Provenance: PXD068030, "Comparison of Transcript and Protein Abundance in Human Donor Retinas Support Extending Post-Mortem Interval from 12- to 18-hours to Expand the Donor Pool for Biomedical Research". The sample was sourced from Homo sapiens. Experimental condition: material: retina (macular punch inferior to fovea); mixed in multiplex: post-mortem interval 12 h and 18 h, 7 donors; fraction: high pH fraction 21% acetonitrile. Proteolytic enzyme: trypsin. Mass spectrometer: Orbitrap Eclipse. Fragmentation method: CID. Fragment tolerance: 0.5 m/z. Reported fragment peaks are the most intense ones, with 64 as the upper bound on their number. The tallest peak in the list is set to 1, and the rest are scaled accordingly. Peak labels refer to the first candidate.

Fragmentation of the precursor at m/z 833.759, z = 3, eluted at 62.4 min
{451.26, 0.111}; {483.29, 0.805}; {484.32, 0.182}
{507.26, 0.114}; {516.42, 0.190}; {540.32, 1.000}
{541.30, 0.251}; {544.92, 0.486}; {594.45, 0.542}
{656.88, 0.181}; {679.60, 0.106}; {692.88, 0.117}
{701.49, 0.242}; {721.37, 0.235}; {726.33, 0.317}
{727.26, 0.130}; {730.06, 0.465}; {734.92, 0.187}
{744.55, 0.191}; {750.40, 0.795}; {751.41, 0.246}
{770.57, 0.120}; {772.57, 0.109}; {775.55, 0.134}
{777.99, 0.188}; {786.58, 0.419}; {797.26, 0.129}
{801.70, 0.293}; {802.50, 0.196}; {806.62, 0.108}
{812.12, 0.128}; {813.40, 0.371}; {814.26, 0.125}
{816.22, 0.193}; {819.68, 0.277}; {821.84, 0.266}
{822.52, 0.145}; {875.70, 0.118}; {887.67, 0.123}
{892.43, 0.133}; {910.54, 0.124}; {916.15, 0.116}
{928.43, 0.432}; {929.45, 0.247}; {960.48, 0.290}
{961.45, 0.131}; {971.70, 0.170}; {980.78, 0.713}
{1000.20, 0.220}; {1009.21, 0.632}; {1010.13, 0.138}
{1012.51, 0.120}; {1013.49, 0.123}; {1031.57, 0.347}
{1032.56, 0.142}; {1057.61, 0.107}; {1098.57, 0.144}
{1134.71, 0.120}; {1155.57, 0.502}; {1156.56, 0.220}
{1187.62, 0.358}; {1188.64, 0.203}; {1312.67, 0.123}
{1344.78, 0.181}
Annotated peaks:
483.29	y5
540.32	y6
726.33	y8
928.43	y10
1098.57	y12
1155.57	y13
1312.67	y14
656.88	y14 2+
734.92	y16 2+
770.57	y17 2+
875.70	y19 2+
507.26	b2
750.40	b5
960.48	b7
1031.57	b8
544.92	b9 2+
1187.62	b10
1344.78	b11
701.49	b12 2+
730.06	b13 2+
786.58	b14 2+
887.67	b16 2+
916.15	b17 2+
980.78	b18 2+
1009.21	b19 2+
1057.61	b20 2+
1134.71	b22 2+
1000.20	b19-H2O 2+
594.45	a3 or b10 2+
484.32	y5 isotope
541.30	y6 isotope
727.26	y8 isotope
751.41	b5 isotope
929.45	y10 isotope
961.45	b7 isotope
1156.56	y13 isotope
1188.64	b10 isotope
Candidate peptides:
* [TMTpro]-MADGAPLAGVR[Deamidated]GGLSDGEGPPGGR (90%)
Molecular formula: C98[13C]7H172N30[15N]2O36S
Calculated monoisotopic mass: 2498.2508 Da
Species: Homo sapiens
Measured neutral mass: 2498.255 Da
Order not fixed by the main ion series: M1-A2, D3-A5, P6-L7, S15-D16, P21-G22, G23-R24